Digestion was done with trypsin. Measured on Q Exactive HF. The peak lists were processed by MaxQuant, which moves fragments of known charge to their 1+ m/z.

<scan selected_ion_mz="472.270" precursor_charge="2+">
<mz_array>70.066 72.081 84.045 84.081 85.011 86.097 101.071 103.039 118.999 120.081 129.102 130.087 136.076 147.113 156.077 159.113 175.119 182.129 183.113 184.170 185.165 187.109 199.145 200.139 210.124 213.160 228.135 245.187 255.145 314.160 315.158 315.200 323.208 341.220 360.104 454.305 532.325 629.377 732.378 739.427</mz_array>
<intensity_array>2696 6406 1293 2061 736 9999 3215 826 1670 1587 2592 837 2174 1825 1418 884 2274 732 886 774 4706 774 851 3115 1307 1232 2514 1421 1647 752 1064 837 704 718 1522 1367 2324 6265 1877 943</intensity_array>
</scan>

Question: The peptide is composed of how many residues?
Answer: It contains 8 residues.

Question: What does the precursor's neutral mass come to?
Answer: The neutral mass is 942.525 Da, from (m/z − 1.00728) × 2.

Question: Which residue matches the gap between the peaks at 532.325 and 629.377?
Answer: The match is proline (P): gap 97.052, residue mass 97.053.

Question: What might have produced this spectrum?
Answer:
- VSQPPFIR (confidence 98%)

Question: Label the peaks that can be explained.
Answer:
175.119,y1
532.325,y4
629.377,y5
187.109,b2
159.113,a2
70.066,imm(P)
72.081,imm(V)
84.045,imm(Q-NH3)
86.097,imm(L/I)
101.071,imm(Q)
120.081,imm(F)

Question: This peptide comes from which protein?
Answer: SAGA complex/transcription factor TFIID complex subunit TAF6 (TAF6, P53040, Saccharomyces cerevisiae), residues 159 to 166.